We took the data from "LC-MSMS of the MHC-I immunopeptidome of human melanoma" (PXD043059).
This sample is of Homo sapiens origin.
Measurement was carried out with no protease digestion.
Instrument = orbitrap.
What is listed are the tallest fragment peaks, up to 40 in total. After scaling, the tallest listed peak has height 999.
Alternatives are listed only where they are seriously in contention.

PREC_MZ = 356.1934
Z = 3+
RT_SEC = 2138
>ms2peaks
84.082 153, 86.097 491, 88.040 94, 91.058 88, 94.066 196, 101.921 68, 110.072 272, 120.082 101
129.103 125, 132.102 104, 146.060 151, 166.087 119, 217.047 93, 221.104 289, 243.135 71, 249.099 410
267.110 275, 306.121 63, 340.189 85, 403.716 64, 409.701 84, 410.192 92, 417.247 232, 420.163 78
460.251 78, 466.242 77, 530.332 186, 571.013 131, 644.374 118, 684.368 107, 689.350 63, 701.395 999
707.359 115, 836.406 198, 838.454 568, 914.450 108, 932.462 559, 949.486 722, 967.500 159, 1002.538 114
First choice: VEHGNLREL [high, 99%]
PTMs: none
Precursor error: +1.6 ppm
Bond coverage: 8 of 8
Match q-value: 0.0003
Order not shown by the fragments: none
Matched peaks:
132.102 → y1
417.247 → y3
530.332 → y4
644.374 → y5
701.395 → y6
838.454 → y7
967.500 → y8
403.716 → b7++
243.135 → y2-H2O
684.368 → y6-NH3
949.486 → y8-H2O
249.099 → int(EH-H2O)
267.110 → int(EH)
86.097 → imm(L/I)
110.072 → imm(H)